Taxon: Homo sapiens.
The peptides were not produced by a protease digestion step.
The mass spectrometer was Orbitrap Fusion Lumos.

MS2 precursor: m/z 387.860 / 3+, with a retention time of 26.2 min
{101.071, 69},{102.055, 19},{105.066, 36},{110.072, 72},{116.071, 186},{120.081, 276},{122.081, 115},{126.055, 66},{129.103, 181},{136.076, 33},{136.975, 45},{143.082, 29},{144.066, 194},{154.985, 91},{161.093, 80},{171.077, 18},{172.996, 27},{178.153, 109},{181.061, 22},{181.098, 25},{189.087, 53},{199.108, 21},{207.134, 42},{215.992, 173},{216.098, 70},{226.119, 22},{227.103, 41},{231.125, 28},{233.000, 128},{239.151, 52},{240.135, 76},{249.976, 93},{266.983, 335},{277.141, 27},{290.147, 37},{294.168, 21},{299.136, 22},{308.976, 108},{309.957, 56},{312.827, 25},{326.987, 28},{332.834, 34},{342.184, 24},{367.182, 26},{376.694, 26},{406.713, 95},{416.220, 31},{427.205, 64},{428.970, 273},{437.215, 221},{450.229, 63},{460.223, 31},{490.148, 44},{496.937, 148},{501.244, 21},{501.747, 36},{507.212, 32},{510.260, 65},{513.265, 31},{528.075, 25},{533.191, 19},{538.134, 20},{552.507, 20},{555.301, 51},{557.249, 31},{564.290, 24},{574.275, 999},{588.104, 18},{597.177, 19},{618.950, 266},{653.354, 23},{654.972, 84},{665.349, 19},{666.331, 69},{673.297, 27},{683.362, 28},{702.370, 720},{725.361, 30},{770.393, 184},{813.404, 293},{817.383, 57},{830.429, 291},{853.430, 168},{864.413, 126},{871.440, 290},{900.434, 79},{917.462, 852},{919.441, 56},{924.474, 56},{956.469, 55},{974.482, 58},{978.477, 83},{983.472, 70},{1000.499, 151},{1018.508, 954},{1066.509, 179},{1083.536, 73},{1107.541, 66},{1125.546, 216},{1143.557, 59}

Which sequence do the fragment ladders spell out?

For precursor m/z 387.860 and charge 3+: neutral mass 1160.558 Da.

y ions: C-terminus first, starting mass water plus a proton (19.018):
y 437.215: +418.197 = residues not identified by this step
y 574.275: +137.060 = H
y 702.370: +128.095 = K
y 830.429: +128.059 = Q
y 917.462: +87.033 = S
y 1018.508: +101.046 = T
From the final y ion to the full peptide (MH+): 143.06 = T with the terminal +42.01

b ladder from the N-terminus, baseline proton = 1.007:
b1 144.066: +143.059 = T with the terminal +42.01
b 725.361: +581.295 = residues not identified by this step
From: last b ion; to: whole peptide (MH+ - H2O); difference: 418.19 = residues not identified by this step

What the steps support is [+42.0106]-TTSQKH[418.197 Da]; they leave the rest open.

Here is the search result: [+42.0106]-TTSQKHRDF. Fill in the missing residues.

The gap of 418.197 is RDF, calculated 418.196.
Calculated mass 1160.557 Da; observed 1160.558 Da.

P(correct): 99%
Explained peaks:
- 437.215: y3
- 574.275: y4
- 702.370: y5
- 830.429: y6
- 917.462: y7
- 1018.508: y8
- 144.066: b1
- 725.361: b6
- 557.249: y4-NH3
- 813.404: y6-NH3
- 406.713: y6-H2O^2+
- 900.434: y7-NH3
- 450.229: y7-H2O^2+
- 1000.499: y8-H2O
- 501.244: y8-NH3^2+
- 227.103: b2-H2O
- 978.477: b8-H2O
- 116.071: a1
- 161.093: int TS-CO
- 171.077: int TS-H2O
- 189.087: int TS
- 216.098: int SQ
- 294.168: int HR
- 101.071: imm. Q
- 110.072: imm. H
- 120.081: imm. F